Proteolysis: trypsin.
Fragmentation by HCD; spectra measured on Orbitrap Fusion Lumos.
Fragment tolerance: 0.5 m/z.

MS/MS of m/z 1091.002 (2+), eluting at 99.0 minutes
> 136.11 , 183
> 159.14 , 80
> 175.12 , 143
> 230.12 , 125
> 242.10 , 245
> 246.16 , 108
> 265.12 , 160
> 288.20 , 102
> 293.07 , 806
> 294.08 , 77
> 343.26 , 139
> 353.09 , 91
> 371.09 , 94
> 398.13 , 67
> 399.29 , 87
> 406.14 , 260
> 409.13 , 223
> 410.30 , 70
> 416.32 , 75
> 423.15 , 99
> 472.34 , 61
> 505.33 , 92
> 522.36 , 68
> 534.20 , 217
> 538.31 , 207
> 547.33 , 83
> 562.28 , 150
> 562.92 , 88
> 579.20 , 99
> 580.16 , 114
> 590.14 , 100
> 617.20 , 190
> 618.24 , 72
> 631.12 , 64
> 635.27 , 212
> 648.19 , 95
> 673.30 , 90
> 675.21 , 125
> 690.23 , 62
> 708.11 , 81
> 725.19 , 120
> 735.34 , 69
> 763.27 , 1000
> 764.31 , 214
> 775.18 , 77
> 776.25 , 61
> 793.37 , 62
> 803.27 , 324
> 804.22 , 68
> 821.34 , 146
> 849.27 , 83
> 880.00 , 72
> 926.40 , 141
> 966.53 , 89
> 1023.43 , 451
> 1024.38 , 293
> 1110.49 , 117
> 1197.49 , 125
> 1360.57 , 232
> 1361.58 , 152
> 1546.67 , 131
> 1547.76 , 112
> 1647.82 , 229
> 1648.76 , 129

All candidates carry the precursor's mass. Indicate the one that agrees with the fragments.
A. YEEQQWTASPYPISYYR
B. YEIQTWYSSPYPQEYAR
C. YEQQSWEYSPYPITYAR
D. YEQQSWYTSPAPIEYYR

Final answer: B, YEIQTWYSSPYPQEYAR. Matches among the b and y ions: 3 for A, 17 for B, 5 for C and 2 for D.

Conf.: 0.99
Fragment matches: 175.12 [y1] | 246.16 [y2] | 409.13 [y3] | 538.31 [y4] | 763.27 [y6] | 926.40 [y7] | 1023.43 [y8] | 1110.49 [y9] | 1197.49 [y10] | 1360.57 [y11] | 1546.67 [y12] | 1647.82 [y13] | 293.07 [b2] | 406.14 [b3] | 534.20 [b4] | 635.27 [b5] | 821.34 [b6] | 648.19 [y5-H2O] | 617.20 [b5-H2O] | 803.27 [b6-H2O] | 966.53 [b7-H2O] | 265.12 [a2] | 793.37 [a6] | 159.14 [imm(W)] | 410.30 [y3 iso1] | 764.31 [y6 iso1] | 1024.38 [y8 iso1] | 1361.58 [y11 iso1] | 1547.76 [y12 iso1] | 1648.76 [y13 iso1]